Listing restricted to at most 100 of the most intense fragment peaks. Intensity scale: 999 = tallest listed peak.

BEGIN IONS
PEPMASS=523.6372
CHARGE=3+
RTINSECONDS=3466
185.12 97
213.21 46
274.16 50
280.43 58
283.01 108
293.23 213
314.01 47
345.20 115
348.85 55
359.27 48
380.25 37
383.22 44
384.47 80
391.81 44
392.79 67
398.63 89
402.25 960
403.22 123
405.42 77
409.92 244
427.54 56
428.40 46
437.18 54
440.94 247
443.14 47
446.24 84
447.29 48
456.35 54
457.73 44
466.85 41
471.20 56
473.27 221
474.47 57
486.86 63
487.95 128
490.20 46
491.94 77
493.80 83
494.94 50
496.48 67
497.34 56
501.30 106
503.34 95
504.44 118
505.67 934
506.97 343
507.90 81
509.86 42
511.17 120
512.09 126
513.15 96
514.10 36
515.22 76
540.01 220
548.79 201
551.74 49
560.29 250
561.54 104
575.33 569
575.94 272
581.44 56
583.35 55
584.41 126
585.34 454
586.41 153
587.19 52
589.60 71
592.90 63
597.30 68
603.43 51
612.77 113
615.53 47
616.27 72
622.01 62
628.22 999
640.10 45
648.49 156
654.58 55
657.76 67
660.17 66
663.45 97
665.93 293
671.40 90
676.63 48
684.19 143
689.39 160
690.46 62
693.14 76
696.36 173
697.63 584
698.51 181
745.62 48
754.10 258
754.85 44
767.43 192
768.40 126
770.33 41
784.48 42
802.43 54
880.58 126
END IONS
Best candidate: ALAQQALALESAGAVR
Certainty: very high, 99%
Formula: C67H117N21O22
Error: +13.7 ppm
Cleavages seen: 11 of 15
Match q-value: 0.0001
Observed mass: 1567.890 Da
Order not shown by the fragments: A1-L2, A3-A6
Interpreted peaks: 402.25 -> y4 | 505.67 -> b10(2+) | 697.63 -> b15(2+) | 575.33 -> b12-H2O(2+) | 560.29 -> y6 | 440.94 -> b9(2+) | 473.27 -> y5 | 540.01 -> b11-H2O(2+) | 548.79 -> b11(2+) | 767.43 -> b8 | 696.36 -> b7 | 689.39 -> y7 | 648.49 -> b14(2+) or y13-H2O(2+) | 880.58 -> b9 | 584.41 -> b12(2+) or y12-H2O(2+) | 403.22 -> y4 13C | 345.20 -> y3 | 612.77 -> b13(2+) | 185.12 -> b2 | 493.80 -> y10(2+) | 690.46 -> y7 13C | 474.47 -> y5 13C | 583.35 -> b6 | 802.43 -> y8 | 274.16 -> y2

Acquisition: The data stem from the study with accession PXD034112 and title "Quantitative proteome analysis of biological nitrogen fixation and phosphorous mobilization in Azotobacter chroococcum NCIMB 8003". Label-free quantitative proteomics of the free-living diazotroph Azotobacter chroococcum grown under nitrogen-fixing (diazotrophic) and/or phosphorus-mobilizing conditions. Cells were sampled at matched growth and consumption rates to compare proteome changes between conditions. The dataset was later reanalysed to test how statistical methods affect functional enrichment. Sample conditions: organism: Azotobacter chroococcum; strain: NCIMB 8003; material: cells. Proteins were cut into peptides with trypsin. Instrument: Orbitrap Fusion, CID. Fragment masses are of low resolution, good to about 0.5 m/z.